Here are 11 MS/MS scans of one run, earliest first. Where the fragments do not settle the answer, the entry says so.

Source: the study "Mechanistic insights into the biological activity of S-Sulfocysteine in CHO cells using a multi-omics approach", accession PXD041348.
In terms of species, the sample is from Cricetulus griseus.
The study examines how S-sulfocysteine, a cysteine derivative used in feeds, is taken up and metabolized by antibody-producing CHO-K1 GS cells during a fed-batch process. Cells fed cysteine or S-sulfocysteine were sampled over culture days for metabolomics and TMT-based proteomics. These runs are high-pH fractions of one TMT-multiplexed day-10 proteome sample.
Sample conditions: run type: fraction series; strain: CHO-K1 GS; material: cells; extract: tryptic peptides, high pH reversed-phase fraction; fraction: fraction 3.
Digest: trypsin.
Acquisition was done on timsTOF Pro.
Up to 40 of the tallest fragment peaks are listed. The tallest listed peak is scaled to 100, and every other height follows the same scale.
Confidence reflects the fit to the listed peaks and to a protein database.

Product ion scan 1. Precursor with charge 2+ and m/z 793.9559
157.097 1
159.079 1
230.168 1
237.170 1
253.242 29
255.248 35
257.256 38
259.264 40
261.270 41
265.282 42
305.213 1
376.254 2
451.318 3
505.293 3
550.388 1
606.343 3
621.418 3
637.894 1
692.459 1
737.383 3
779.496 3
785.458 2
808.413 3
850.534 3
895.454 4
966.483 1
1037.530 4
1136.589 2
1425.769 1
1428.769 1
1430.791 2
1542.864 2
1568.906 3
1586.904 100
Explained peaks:
451.318: y1 +K[+304.2071]
550.388: y2 +V
621.418: y3 +A
692.459: y4 +A
779.496: y5 +S
850.534: y6 +A
376.254: b1 +[+304.2071]-A
505.293: b2 +E
606.343: b3 +T
737.383: b4 +M
808.413: b5 +A
895.454: b6 +S
966.483: b7 +A
1037.530: b8 +A
1136.589: b9 +V
785.458: prec-NH3 2+
1586.904: prec
305.213: cleaved tag
Rank 1: [+304.2071]-AETMASAAVK[+304.2071]
Reliability: very likely
Not ruled out: none
Formula: C56[13C]14H121N13[15N]4O21S; Matched intensity: 37%; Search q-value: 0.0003; Precursor neutral mass: 1585.897 Da

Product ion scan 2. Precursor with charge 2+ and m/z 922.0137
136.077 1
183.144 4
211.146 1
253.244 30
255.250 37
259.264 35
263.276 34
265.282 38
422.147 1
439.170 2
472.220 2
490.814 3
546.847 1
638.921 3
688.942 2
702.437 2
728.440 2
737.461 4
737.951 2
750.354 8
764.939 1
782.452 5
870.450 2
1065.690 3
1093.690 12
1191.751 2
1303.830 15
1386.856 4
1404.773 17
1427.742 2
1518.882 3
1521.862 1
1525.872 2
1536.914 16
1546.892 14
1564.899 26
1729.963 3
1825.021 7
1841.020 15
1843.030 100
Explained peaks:
439.170: y3 +C[+57.0215]PY
750.354: y6 +PLT
1093.690: b4
1303.830: b6 +PL
1564.899: b8 +TC[+57.0215]
1386.856: b7-H2O
1546.892: b8-H2O
1065.690: a4
1536.914: a8
1843.030: prec
136.077: imm Y
Rank 1: [+304.2071]-K[+304.2071]NELPLTC[+57.0215]PY
Reliability: likely
Not ruled out: none
Precursor neutral mass: 1842.013 Da

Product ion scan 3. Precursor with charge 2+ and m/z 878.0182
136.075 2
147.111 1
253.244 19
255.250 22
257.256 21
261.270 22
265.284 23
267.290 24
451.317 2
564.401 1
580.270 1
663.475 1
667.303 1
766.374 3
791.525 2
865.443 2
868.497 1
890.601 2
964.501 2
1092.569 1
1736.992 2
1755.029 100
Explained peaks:
451.317: y1 +K[+304.2071]
564.401: y2 +L
663.475: y3 +V
791.525: y4 +Q
890.601: y5 +V
580.270: b2 +[+304.2071]-C[+57.0215]D
667.303: b3 +S
766.374: b4 +V
865.443: b5 +V
964.501: b6 +V
1092.569: b7 +Q
1755.029: prec
Rank 1: [+304.2071]-C[+57.0215]DSVVVQVLK[+304.2071]
Reliability: very likely
Not ruled out: none
Formula: C65[13C]14H137N15[15N]4O22S; Matched intensity: 47%; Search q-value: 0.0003; Precursor neutral mass: 1754.022 Da

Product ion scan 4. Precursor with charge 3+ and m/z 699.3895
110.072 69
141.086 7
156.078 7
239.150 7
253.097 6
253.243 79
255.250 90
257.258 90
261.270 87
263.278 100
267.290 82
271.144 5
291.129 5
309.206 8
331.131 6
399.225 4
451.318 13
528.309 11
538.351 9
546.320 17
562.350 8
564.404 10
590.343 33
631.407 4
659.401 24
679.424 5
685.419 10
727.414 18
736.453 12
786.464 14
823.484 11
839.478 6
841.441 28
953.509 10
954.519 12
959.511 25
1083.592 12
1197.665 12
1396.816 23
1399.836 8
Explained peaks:
451.318: y1 +K[+304.2071]
538.351: y2 +S
685.419: y3 +F
786.464: y4 +T
590.343: b3 +[+304.2071]-N[+0.9840]GI
727.414: b4 +H
841.441: b5 +N
954.519: b6 +L
562.350: a3
110.072: imm H
Rank 1: [+304.2071]-N[+0.9840]GIHNLENITFSK[+304.2071]
Reliability: very likely
Not ruled out: none
Formula: C81[13C]14H152N20[15N]4O28; Matched intensity: 22%; Precursor neutral mass: 2095.147 Da

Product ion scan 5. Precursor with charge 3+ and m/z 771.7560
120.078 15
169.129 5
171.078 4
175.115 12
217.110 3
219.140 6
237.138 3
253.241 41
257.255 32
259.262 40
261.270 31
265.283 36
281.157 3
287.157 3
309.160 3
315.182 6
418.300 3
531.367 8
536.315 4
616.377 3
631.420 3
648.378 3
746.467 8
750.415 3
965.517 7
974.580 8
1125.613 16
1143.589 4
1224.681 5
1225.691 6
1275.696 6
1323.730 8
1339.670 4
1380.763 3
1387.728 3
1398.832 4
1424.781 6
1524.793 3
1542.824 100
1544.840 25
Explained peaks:
616.377: y5
1339.670: y11
418.300: b1 +[+304.2071]-I
746.467: b4 +ISQ
974.580: b6 +LD
965.517: y8-CH4SO
Rank 1: [+304.2071]-IISQLDPVNEHM[+15.9949]LNTIR
Reliability: toss-up
Not ruled out: none
Precursor neutral mass: 2312.246 Da

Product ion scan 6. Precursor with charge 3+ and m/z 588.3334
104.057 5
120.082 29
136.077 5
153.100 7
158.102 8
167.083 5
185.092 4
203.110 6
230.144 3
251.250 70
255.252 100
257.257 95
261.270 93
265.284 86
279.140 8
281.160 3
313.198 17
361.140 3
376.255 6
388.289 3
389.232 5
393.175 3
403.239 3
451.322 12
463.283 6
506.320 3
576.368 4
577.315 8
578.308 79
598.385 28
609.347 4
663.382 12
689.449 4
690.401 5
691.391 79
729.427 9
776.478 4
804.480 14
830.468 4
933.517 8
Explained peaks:
451.322: y1 +K[+304.2071]
598.385: y2 +F
729.427: y3 +M
830.468: y4 +T
376.255: b1 +[+304.2071]-A
463.283: b2 +S
578.308: b3 +D
691.391: b4 +L
804.480: b5 +L
933.517: b6 +E
776.478: a5
120.082: imm F
Rank 1: [+304.2071]-ASDLLETMFK[+304.2071]
Reliability: near certain
Not ruled out: none
Formula: C67[13C]14H133N13[15N]4O23S; Matched intensity: 33%; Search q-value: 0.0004; Precursor neutral mass: 1761.978 Da

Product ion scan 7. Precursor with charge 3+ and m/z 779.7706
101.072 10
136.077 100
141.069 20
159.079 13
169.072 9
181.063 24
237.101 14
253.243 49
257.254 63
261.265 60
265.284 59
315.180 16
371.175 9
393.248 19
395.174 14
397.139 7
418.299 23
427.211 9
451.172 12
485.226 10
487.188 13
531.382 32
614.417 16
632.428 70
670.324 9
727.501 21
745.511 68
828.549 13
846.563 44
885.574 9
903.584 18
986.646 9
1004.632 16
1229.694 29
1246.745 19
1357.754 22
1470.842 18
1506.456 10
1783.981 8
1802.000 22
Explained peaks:
418.299: b1 +[+304.2071]-I
531.382: b2 +I
632.428: b3 +T
745.511: b4 +I
846.563: b5 +T
903.584: b6 +G
1004.632: b7 +T
1802.000: b14
614.417: b3-H2O
727.501: b4-H2O
828.549: b5-H2O
885.574: b6-H2O
1357.754: b10-H2O
1470.842: b11-H2O
1783.981: b14-H2O
101.072: imm Q
136.077: imm Y
Rank 1: [+304.2071]-IITITGTQDQIQNAQYLL
Reliability: very likely
Not ruled out: none
Formula: C98[13C]7H174N24[15N]2O33; Matched intensity: 51%; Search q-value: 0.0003; Precursor neutral mass: 2336.290 Da

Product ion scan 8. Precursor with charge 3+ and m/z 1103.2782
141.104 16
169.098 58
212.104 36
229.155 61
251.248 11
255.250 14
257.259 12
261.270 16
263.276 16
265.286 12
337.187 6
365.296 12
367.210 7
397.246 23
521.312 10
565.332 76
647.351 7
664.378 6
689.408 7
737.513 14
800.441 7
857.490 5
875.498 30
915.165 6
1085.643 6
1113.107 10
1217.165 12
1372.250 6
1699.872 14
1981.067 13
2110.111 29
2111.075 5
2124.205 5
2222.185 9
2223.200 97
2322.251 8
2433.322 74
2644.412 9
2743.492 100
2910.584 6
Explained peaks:
229.155: y2 +PL
397.246: y4 +PA
565.332: y6 +PA
875.498: y9 +PNV
1085.643: y11 +PL
737.513: b1 +[+304.2071]-K[+304.2071]
664.378: b6 2+
1699.872: b10
1981.067: b13 +PAL
2110.111: b14 +E
2223.200: b15 +L
2433.322: b17 +PL
1217.165: b17 2+
2644.412: b19 +PN
2743.492: b20 +V
1372.250: b20 2+
141.104: PA-CO internal
169.098: PA internal
212.104: PN internal
337.187: PAPA internal
521.312: PLPNV internal
Rank 1: [+304.2071]-K[+304.2071]PS[+79.9663]PTQAAETPALELPLPNVPAPAPL
Reliability: toss-up
Not ruled out: [+304.2071]-K[+304.2071]PSPTQAAET[+79.9663]PALELPLPNVPAPAPL - long shot
The site of the modification is ambiguous.
Precursor neutral mass: 3306.813 Da

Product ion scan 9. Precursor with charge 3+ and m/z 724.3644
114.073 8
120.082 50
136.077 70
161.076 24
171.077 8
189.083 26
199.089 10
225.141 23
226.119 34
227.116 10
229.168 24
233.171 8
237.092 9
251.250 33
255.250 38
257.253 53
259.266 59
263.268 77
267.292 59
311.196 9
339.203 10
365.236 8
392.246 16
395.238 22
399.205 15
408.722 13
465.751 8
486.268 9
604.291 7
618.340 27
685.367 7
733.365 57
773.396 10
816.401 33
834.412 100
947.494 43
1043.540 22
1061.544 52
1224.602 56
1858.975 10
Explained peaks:
392.246: b1 +[+304.2071]-S
618.340: b3 +PE
733.365: b4 +D
834.412: b5 +T
947.494: b6 +L
1061.544: b7 +N
1224.602: b8 +Y
816.401: b5-H2O
226.119: PQ internal
339.203: PQL internal
486.268: PQLF internal
120.082: imm F
136.077: imm Y
Rank 1: [+304.2071]-SPEDTLNYPQLFAAGML
Reliability: likely
Not ruled out: none
Precursor neutral mass: 2170.071 Da

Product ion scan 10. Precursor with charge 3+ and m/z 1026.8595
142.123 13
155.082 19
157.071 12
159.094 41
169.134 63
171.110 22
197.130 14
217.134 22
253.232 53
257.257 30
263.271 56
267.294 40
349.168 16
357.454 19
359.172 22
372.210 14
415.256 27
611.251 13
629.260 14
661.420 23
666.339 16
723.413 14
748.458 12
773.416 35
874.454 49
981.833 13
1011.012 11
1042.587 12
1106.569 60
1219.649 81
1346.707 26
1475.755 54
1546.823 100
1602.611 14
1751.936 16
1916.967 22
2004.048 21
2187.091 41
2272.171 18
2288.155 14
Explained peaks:
415.256: y4
773.416: y7 +PFN
874.454: y8 +T
661.420: b4
748.458: b5 +S
1106.569: b8 +DNE
1219.649: b9 +L
1475.755: b11 +QQ
1546.823: b12 +A
2187.091: b18-H2O
2288.155: b19-H2O
169.134: PV-CO internal
197.130: PV internal
359.172: PFN internal
159.094: imm W
Rank 1: [+304.2071]-SGVISDNELQQALSNGTWTPFNPVTV
Reliability: very likely
Not ruled out: none
Formula: C130[13C]7H213N33[15N]2O45; Matched intensity: 55%; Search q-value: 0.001; Precursor neutral mass: 3077.557 Da

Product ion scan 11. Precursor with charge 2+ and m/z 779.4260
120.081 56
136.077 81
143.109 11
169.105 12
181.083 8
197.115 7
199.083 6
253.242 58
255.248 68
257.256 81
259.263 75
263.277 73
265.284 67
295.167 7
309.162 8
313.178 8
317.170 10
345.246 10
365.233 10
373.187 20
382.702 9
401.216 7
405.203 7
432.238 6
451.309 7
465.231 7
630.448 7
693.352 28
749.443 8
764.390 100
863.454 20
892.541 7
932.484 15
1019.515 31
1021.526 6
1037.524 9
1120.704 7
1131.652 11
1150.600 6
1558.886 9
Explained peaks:
295.167: y2 +YL
693.352: b3 +[+304.2071]-C[+57.0215]LD
764.390: b4 +A
863.454: b5 +V
1037.524: b7 +SS
1150.600: b8 +L
932.484: b6-H2O
1019.515: b7-H2O
136.077: imm Y
Rank 1: [+304.2071]-C[+57.0215]LDAVSSLLYL
Reliability: near certain
Not ruled out: none
Formula: C64[13C]7H117N13[15N]2O21S; Matched intensity: 30%; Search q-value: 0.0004; Precursor neutral mass: 1556.837 Da